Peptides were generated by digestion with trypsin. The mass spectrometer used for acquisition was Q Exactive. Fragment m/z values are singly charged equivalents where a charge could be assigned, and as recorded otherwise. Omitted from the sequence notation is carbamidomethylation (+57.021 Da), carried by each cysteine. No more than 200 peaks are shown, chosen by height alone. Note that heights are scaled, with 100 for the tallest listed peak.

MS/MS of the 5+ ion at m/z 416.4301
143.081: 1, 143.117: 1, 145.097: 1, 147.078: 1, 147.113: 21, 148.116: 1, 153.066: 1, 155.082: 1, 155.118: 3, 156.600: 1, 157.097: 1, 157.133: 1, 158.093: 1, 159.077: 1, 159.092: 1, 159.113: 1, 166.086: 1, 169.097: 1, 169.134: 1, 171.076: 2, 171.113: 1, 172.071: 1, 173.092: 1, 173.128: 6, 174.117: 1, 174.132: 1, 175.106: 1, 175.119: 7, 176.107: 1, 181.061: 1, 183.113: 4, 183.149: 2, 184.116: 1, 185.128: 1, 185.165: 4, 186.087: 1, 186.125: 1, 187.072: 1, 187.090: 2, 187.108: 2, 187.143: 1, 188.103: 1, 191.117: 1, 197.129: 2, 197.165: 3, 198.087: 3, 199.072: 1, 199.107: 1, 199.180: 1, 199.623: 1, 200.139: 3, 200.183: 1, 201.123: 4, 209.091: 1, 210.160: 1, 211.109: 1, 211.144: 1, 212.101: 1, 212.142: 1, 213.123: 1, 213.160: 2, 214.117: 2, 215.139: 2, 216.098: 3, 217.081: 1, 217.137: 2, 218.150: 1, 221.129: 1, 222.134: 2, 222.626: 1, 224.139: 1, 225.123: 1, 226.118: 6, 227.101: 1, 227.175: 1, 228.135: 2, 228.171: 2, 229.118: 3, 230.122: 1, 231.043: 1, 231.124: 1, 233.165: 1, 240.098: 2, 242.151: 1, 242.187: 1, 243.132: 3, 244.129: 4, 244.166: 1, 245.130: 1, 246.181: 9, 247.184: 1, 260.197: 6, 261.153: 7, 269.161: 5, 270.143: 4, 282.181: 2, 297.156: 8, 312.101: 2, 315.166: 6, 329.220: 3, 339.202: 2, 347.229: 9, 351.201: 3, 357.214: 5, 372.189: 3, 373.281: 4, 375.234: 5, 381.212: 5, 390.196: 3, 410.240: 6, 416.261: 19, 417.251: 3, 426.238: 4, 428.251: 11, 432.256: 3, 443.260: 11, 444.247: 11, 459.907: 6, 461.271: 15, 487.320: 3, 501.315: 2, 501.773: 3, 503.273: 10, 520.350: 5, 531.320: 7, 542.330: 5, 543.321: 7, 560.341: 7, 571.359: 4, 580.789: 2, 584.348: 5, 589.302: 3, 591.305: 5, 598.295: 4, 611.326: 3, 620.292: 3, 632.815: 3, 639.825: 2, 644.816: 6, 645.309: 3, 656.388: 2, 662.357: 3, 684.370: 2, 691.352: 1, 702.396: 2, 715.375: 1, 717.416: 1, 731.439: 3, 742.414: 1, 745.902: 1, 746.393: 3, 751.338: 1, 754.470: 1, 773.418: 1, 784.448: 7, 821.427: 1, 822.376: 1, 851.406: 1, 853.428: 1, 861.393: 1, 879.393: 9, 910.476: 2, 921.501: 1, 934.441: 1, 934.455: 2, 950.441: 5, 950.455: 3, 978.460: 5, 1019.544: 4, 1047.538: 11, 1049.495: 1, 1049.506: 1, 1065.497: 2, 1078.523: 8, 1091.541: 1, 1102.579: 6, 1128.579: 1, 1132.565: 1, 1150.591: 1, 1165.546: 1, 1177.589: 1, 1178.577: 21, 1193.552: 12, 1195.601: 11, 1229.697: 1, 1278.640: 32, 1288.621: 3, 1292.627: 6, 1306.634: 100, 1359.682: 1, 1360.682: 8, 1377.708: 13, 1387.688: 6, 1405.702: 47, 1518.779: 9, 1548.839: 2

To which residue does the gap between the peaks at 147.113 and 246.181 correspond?
Observed difference: 99.068. Matching residue: valine (V). Residue mass: 99.068.

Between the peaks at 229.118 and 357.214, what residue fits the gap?
The interval measures 128.096 and matches lysine (K), residue mass 128.095.

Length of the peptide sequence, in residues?
Peptide length = 18 residues.

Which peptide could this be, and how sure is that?
LDKAPTFHHMQVLVNTVK
Conf.: 99%
Other candidates: none

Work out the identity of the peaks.
1306.634,b(11)
1405.702,b(12)
1278.640,a(11)
147.113,y(1)
1178.577,b(10)
461.271,y(4)
1377.708,a(12)
428.251,b(4)
443.260,y(4)-H2O
1047.538,b(9)
444.247,y(4)-NH3
347.229,y(3)
246.181,y(2)
1518.779,b(13)
560.341,y(5)
410.240,b(4)-H2O
315.166,DKA internal
1387.688,b(12)-H2O
644.816,b(11)-H2O++
542.330,y(5)-H2O
357.214,b(3)
201.123,a(2)
1019.544,a(9)
244.129,DK internal
185.165,VL-CO internal
270.143,APT internal
1288.621,b(11)-H2O
216.098,NT internal
200.139,KA internal
329.220,a(3)
198.087,NT-H2O internal
645.309,b(11)-NH3++
620.292,PTFHH internal
229.118,b(2)
339.202,b(3)-H2O
910.476,b(8)
580.789,b(10)-H2O++
228.171,y(2)-H2O
222.134,y(4)-H2O++
228.135,QV internal
213.160,VL internal
214.117,VN internal
188.103,NT-CO internal
174.117,y(3)++
751.338,PTFHHM internal
169.097,AP internal
186.125,VN-CO internal
171.113,PT-CO internal
773.418,b(7)
148.116,y(1) isotope
199.107,PT internal
245.130,DK internal isotope
247.184,y(2) isotope
230.122,b(2) isotope
222.626,y(4)-NH3++
211.109,b(2)-H2O

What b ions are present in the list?
b2, b3, b4, b7, b8, b9, b10, b11, b12 and b13.

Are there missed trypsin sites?
The missed-cleavage count is 1, with no cut after K3.

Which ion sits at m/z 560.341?
Assignment for m/z 560.341: y(5), i.e. the last 5 residues (VNTVK), charge 1+.